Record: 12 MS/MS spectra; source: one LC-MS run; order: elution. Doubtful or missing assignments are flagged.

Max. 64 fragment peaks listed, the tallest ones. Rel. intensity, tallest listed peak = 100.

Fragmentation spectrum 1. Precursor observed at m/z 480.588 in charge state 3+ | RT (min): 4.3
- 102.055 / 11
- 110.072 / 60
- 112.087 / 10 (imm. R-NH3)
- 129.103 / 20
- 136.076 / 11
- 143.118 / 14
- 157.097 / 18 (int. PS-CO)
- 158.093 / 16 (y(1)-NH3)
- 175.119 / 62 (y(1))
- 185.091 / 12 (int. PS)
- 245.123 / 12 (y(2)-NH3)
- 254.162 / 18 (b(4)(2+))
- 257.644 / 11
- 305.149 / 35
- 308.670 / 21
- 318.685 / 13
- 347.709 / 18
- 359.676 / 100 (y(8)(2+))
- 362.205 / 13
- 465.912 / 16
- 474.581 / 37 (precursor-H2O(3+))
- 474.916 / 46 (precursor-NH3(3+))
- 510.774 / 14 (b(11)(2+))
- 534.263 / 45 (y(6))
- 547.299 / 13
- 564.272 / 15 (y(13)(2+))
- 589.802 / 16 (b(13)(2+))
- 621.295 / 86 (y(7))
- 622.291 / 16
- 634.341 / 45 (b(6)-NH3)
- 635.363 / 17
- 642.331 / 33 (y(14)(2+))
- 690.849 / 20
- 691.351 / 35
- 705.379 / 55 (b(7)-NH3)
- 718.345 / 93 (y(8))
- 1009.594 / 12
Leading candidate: RRPPSGAPSGGTGSR (confidence 99%)
PTMs: none | Theoretical neutral mass: 1438.7389 Da

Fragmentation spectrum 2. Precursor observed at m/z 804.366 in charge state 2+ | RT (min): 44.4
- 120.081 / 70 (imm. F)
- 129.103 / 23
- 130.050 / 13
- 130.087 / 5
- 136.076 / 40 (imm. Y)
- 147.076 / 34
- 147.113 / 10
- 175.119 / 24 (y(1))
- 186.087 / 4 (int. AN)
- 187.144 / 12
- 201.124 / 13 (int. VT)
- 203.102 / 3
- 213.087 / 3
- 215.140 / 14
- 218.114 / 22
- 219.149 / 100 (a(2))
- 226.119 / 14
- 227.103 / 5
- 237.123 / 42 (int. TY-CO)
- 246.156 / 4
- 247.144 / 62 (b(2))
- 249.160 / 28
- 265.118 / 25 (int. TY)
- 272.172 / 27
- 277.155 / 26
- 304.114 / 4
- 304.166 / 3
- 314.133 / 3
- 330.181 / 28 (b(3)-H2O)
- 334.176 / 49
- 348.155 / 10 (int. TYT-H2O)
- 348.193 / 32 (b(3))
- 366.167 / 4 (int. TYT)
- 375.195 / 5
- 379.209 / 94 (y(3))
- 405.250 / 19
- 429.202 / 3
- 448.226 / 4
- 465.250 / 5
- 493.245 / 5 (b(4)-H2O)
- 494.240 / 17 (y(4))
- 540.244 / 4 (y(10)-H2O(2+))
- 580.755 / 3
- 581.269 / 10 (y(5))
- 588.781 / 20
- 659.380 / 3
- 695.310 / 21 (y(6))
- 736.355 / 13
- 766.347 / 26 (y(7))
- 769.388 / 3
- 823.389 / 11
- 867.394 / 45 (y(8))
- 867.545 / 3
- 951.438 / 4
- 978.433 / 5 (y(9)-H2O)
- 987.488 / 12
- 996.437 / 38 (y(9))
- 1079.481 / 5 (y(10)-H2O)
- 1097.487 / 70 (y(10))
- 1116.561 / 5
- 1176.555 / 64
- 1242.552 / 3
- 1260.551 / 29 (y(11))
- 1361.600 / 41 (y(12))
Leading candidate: FVTYTETANSN(deam)GFR (confidence 99%)
PTMs: deamidation on N11 | Theoretical neutral mass: 1606.7264 Da

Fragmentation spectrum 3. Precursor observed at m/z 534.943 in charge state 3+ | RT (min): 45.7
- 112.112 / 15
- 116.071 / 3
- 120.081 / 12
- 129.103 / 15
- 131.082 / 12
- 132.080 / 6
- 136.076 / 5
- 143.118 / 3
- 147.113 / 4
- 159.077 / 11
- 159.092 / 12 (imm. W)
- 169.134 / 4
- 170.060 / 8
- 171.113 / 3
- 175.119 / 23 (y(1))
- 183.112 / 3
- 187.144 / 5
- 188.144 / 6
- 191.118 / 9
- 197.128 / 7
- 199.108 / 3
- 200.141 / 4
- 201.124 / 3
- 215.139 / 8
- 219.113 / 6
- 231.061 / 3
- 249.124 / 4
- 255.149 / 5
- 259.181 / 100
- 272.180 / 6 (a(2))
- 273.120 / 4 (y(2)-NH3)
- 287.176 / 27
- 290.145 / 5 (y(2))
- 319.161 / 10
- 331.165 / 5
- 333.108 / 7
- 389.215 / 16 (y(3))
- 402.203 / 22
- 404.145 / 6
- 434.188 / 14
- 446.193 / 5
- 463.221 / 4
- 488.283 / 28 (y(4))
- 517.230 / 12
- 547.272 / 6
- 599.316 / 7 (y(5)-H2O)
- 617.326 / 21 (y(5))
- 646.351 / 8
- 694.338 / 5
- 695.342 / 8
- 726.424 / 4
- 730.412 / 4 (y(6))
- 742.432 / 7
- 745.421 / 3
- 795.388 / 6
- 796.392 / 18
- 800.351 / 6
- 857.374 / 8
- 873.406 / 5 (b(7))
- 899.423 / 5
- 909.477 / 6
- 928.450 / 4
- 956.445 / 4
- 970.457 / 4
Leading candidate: WLKENSN(deam)LEVVDR (confidence 50%) or WLKEN(deam)SNLEVVDR (confidence 45%)

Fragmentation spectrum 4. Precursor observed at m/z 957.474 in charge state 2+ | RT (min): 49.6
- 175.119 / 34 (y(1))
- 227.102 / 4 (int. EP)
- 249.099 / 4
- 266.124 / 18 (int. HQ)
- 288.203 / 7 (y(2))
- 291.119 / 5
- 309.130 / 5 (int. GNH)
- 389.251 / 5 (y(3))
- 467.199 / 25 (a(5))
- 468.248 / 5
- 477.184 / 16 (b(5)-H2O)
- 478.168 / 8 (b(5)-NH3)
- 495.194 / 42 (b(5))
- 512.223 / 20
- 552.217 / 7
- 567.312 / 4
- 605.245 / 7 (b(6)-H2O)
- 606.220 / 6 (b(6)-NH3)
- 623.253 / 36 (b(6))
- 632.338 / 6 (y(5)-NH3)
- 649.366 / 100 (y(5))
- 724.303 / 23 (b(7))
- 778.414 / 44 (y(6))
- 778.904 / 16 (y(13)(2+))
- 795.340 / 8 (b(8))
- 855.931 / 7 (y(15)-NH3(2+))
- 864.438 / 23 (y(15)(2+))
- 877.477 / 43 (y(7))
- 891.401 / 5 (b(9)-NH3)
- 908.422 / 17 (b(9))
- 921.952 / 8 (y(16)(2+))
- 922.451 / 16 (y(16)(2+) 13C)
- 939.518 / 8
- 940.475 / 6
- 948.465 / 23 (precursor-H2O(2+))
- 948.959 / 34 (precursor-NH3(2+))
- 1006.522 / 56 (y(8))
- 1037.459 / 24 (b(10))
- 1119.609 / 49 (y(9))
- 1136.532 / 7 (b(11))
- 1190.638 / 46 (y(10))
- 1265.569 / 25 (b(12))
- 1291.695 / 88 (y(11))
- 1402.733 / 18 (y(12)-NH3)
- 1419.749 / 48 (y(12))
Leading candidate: AN(deam)GNHQTALEVEPYTIR (confidence 99%)
PTMs: deamidation on N2 | Theoretical neutral mass: 1912.9279 Da

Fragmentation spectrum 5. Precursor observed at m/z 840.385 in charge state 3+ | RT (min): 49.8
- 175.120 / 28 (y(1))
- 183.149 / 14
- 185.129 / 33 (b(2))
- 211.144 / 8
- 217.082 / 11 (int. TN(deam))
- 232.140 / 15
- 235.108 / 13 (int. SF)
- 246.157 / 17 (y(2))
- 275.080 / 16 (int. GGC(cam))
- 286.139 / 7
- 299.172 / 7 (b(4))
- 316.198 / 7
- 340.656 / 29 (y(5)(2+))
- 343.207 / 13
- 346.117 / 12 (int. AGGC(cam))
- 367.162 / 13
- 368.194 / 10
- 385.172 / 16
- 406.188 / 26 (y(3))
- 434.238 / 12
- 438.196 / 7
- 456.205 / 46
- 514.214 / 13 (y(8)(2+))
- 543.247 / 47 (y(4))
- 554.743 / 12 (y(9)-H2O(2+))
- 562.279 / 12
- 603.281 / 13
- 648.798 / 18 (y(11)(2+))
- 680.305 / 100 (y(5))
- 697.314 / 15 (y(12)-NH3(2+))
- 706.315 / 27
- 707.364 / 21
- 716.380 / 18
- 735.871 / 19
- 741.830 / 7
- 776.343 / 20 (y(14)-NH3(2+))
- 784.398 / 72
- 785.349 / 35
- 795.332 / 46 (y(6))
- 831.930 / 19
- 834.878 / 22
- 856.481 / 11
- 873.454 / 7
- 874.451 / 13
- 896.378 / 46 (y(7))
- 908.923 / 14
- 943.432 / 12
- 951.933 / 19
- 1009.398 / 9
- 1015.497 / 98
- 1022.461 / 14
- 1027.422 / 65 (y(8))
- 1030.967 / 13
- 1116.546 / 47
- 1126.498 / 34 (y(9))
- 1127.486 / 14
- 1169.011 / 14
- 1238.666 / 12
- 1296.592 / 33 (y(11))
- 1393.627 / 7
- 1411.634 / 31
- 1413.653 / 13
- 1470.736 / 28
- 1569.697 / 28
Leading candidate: LAGGC(cam)SASFVSANGLVMTN(deam)HHC(cam)AR isolated at M+1 (confidence 90%)
PTMs: carbamidomethylation on C5, deamidation on N19 and carbamidomethylation on C22 | Theoretical neutral mass: 2517.1311 Da

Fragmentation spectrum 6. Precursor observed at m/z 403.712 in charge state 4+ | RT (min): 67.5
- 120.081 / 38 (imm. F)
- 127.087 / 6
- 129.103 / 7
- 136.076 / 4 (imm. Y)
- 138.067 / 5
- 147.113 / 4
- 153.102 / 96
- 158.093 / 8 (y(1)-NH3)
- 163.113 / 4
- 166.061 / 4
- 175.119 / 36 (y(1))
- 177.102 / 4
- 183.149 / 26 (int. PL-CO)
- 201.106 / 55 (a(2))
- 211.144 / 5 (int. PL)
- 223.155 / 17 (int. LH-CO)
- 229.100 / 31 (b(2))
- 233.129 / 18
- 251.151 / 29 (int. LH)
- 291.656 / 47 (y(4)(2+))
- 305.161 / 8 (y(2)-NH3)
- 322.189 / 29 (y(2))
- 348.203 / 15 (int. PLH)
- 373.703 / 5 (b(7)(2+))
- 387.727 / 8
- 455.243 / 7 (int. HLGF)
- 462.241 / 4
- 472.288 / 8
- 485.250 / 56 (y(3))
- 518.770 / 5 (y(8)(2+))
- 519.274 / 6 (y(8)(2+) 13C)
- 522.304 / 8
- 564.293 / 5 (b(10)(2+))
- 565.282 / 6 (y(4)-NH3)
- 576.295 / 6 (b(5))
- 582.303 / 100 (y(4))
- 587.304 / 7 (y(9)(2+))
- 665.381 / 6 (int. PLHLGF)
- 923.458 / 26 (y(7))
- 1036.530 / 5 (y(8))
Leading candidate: PMPLHLGFHPYFR (confidence 99%)
PTMs: none | Theoretical neutral mass: 1610.8180 Da

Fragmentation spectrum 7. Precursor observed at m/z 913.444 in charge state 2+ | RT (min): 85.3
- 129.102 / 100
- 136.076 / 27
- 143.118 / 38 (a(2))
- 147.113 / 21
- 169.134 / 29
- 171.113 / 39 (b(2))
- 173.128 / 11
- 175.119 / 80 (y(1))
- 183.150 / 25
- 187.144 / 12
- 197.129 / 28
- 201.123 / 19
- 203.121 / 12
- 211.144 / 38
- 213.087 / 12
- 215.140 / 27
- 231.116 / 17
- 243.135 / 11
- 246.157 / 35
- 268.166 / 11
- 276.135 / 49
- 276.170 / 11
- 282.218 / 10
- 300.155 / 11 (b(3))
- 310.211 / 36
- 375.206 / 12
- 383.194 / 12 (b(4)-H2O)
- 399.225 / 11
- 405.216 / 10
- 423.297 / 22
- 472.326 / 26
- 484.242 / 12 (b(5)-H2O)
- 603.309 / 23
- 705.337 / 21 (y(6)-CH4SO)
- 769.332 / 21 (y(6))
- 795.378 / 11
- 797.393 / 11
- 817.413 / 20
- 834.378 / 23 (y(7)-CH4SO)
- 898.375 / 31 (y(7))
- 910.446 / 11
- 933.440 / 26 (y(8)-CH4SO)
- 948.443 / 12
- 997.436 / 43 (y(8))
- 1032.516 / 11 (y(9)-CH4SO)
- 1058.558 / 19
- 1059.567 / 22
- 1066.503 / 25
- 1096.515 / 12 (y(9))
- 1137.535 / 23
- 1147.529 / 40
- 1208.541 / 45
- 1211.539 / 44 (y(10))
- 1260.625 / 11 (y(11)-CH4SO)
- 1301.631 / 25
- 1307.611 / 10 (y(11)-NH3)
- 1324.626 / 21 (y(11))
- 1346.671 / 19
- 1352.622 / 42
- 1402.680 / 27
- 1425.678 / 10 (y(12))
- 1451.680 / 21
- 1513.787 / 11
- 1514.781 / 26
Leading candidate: GLETTLDVVEGM(ox)QFDR (confidence 90%)
PTMs: oxidation on M12 | Theoretical neutral mass: 1824.8564 Da

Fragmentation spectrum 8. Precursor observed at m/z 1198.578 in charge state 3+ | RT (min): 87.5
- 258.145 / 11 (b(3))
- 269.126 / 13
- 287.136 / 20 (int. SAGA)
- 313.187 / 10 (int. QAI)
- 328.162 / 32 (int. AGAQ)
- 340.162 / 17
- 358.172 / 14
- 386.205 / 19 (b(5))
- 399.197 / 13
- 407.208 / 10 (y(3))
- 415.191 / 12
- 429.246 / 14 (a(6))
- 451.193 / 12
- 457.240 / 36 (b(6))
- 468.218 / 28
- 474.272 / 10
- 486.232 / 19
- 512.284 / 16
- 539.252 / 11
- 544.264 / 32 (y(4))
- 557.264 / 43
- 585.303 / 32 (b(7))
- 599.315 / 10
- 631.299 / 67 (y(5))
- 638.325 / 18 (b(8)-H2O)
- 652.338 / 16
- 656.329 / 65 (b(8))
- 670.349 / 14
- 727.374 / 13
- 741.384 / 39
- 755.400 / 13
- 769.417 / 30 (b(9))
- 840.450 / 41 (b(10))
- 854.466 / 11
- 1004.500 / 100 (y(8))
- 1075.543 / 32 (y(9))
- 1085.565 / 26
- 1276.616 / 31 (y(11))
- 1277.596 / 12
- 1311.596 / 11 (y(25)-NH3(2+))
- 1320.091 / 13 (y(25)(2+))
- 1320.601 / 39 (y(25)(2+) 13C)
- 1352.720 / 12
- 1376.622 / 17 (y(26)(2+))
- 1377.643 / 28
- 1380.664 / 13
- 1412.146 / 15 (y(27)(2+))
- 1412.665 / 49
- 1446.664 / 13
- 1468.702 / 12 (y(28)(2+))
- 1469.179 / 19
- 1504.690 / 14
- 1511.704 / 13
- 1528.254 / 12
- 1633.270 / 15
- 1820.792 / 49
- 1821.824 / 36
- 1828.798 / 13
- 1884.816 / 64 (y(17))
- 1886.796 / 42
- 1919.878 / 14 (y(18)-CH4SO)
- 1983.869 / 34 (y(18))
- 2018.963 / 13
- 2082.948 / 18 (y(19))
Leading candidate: AVSAGAQAIALGDADVVVVGGMESM(ox)SNAPYISHTMR isolated at M+2 (confidence 50%) or AVSAGAQAIALGDADVVVVGGM(ox)ESMSNAPYISHTMR isolated at M+2 (confidence 40%)

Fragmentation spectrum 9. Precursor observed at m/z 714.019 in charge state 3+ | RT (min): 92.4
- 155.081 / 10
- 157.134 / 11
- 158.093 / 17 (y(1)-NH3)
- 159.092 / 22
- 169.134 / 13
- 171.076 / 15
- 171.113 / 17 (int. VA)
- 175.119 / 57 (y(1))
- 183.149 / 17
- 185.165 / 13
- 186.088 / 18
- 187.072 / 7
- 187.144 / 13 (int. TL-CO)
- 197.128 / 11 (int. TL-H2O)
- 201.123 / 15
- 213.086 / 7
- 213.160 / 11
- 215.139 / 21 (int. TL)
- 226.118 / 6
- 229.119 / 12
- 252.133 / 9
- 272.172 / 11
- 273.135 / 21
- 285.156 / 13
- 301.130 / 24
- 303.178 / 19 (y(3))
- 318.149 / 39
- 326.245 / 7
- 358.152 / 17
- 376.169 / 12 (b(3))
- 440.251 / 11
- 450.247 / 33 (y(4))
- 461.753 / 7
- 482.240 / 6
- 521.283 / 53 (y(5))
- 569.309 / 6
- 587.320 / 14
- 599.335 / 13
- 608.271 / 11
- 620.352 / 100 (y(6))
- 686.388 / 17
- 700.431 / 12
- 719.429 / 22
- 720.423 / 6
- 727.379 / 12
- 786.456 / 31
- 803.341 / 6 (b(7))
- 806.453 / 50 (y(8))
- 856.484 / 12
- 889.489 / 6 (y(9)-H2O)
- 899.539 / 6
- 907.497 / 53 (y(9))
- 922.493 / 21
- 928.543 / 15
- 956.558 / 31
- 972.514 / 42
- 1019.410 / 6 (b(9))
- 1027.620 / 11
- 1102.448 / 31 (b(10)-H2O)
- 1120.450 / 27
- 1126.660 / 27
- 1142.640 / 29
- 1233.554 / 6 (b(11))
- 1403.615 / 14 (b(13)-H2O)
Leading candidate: MPFPNTN(deam)SETLTSVVAFGAR (confidence 55%) or MPFPN(deam)TNSETLTSVVAFGAR (confidence 40%)

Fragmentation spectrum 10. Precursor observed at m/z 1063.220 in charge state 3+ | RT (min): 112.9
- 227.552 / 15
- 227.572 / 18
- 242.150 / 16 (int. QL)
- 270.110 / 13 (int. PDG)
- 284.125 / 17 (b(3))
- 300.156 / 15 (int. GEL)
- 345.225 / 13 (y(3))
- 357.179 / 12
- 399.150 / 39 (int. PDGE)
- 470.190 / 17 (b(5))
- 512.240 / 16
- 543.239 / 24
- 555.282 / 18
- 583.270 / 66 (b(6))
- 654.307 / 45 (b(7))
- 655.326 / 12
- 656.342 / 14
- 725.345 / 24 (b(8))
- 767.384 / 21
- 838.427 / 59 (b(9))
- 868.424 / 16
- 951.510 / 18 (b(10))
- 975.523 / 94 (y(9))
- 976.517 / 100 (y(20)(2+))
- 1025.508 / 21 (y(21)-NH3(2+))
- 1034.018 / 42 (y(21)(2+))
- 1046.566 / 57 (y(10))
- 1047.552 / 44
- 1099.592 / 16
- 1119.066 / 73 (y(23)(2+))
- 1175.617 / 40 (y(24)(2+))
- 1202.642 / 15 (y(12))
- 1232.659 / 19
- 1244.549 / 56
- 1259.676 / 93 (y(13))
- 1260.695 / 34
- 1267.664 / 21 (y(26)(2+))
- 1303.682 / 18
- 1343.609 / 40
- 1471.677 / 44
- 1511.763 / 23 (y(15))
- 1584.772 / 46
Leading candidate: APDGELAALLGLDGQLAAN(deam)HGGVAPGFLSEAVR (confidence 85%)
PTMs: deamidation on N19 | Theoretical neutral mass: 3186.6309 Da

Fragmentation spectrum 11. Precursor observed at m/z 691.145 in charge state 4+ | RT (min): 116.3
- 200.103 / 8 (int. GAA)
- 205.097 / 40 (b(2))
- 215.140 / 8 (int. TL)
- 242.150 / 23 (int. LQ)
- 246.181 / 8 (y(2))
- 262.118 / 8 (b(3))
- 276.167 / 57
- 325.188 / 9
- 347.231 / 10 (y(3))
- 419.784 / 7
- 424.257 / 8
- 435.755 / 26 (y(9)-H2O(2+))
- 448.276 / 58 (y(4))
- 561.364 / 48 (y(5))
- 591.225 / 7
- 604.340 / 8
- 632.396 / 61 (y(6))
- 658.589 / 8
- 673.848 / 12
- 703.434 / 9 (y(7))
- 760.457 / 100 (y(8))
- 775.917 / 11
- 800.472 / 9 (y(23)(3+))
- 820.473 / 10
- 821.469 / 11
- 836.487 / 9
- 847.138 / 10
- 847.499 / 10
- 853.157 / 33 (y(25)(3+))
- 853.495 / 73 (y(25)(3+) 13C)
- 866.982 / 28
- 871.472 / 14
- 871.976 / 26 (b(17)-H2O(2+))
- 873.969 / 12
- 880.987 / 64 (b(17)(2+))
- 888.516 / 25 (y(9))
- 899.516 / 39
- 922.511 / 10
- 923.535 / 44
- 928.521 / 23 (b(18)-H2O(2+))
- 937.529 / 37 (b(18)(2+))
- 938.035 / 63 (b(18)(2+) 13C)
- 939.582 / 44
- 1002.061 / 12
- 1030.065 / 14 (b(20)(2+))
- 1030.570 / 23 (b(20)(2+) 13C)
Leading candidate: GFGTTLGN(deam)SLRRVLLSSLQGAAITTVK (confidence 70%)

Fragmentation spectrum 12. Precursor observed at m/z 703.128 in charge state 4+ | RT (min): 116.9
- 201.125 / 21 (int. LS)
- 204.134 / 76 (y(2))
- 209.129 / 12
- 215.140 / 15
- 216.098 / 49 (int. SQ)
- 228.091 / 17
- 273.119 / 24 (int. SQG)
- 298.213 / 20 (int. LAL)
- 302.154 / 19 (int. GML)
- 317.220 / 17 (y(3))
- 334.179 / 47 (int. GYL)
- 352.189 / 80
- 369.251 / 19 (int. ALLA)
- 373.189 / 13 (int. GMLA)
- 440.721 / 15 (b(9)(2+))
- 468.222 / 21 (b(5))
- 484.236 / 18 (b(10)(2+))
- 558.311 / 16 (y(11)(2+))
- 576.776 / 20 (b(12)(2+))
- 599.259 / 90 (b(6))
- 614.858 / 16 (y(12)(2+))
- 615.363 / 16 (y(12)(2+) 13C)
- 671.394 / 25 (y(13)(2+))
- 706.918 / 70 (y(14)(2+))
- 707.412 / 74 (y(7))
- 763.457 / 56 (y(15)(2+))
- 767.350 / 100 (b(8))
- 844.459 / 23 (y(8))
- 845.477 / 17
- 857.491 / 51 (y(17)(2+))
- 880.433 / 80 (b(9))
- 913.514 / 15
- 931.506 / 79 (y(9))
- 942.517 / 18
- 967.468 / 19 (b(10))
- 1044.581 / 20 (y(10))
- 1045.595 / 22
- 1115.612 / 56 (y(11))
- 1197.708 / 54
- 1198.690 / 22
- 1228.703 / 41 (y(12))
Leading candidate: GTTHAMPALSQGMLALLAISHGGYLLGK isolated at M+1 (confidence 99%)
PTMs: none | Theoretical neutral mass: 2807.4826 Da

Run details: This sample is of Myxococcus xanthus DK 1622 origin. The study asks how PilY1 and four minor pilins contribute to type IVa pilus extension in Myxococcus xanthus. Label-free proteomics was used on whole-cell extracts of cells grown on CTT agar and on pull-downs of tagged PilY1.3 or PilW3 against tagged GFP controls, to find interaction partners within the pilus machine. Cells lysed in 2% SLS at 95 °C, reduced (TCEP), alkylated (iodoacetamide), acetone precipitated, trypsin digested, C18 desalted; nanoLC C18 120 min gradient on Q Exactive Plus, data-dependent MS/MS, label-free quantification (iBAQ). Sample details: strain: DK1622 derivative. The proteins had been digested by trypsin.